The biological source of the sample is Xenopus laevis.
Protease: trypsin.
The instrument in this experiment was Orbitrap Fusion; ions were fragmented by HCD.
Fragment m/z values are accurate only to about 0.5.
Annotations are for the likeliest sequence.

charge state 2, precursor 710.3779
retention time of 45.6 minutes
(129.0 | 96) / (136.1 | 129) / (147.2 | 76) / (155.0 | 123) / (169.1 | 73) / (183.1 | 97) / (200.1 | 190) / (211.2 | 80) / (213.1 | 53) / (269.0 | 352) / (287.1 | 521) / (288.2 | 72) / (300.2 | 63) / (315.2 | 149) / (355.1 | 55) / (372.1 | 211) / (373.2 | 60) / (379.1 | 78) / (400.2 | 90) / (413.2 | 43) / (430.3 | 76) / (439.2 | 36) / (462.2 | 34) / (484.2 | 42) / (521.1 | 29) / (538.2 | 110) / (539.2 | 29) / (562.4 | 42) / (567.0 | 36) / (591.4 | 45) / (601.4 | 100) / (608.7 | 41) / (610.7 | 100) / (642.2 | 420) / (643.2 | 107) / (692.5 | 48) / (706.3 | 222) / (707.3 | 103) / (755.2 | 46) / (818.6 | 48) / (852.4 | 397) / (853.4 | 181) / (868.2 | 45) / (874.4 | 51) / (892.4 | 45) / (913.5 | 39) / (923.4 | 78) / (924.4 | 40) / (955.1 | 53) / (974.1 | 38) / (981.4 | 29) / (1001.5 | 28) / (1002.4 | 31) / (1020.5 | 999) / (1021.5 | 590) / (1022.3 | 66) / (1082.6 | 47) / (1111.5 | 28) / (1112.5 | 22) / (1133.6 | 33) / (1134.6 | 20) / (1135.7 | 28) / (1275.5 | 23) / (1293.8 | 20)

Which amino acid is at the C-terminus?
Lysine, symbol K.

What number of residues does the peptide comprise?
14 amino acid residues.

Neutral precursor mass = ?
Mass (neutral) 1418.741 Da, computed as (m/z − 1.00728) × 2.

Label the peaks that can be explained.
147.2 y1+, 315.2 y3+, 430.3 y4+, 642.2 y6+, 852.4 y8+, 923.4 y9+, 462.2 y9++, 1020.5 y10+, 1133.6 y11+, 287.1 b3+, 400.2 b4+, 129.0 y1-H2O+, 200.1 y2-H2O+, 413.2 y4-NH3+, 1002.4 y10-H2O+, 155.0 b2-H2O+, 269.0 b3-H2O+, 372.1 a4+, 643.2 y6+ 13C, 853.4 y8+ 13C, 924.4 y9+ 13C, 1021.5 y10+ 13C, 1134.6 y11+ 13C

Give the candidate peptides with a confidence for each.
ATNIPAPLPDDPAK, 99%

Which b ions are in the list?
b3 and b4.